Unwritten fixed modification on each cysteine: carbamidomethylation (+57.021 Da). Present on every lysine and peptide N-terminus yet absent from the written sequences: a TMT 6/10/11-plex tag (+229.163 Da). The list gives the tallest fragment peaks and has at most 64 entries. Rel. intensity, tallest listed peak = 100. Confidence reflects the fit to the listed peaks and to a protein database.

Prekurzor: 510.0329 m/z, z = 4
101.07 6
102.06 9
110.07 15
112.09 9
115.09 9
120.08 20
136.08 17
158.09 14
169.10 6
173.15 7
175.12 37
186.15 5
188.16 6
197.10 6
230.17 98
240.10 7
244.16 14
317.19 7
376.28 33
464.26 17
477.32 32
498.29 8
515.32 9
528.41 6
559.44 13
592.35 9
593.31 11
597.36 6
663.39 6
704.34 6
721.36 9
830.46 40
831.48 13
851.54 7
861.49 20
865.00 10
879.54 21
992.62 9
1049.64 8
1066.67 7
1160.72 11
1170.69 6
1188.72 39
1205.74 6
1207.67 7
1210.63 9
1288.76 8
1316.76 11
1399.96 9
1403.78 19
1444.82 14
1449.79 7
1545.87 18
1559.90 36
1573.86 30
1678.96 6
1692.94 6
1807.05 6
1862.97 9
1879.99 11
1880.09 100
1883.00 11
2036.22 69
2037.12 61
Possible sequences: {"REVTDKEQEFAAR": "secure"}
Mods: only the fixed ones
Molecular formula: C82[13C]8H147N23[15N]2O28
Calculated mass: 2036.1056 Da
Precursor mass error: -1.5 ppm
Backbone bonds with an ion: 7 of 12
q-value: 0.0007
Protein match: Band 4.1-like protein 3 (EPB41L3, Q9Y2J2)
Species: Homo sapiens
Neutral mass: 2036.102 Da
Stretches of unproven order: R1-E2, V3-D5, K6-E7
Fragment annotation: 101.07 [imm Q], 102.06 [imm E], 112.09 [imm R-NH3], 120.08 [imm F], 158.09 [y1-NH3+], 175.12 [y1+], 230.17 [tag ion], 317.19 [y3+], 464.26 [y4+], 498.29 [b2-NH3+], 515.32 [b2+], 593.31 [y5+], 597.36 [b3-NH3+], 704.34 [y6-NH3+], 721.36 [y6+], 830.46 [b5+], 1170.69 [b6-NH3+], 1207.67 [y8+], 1288.76 [a7+], 1316.76 [b7+], 1444.82 [b8+], 1545.87 [a9+], 1573.86 [b9+], 2037.12 [precursor+]

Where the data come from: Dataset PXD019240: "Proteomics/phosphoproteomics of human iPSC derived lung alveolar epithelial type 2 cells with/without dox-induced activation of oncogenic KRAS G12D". The sample was taken from Homo sapiens. The sample: strain: iPSC line with NKX2-1 GFP and SFTPC tdTomato reporters; material: iPSC-derived alveolar epithelial type 2 cells; genotype: doxycycline-inducible KRAS G12D in AAVS1; extract: whole proteome; tmt mix: doxycycline vs vehicle. Digestion enzyme: trypsin. Which instrument? Q Exactive HF-X. Fragment m/z values are singly charged equivalents where a charge could be assigned, and as recorded otherwise.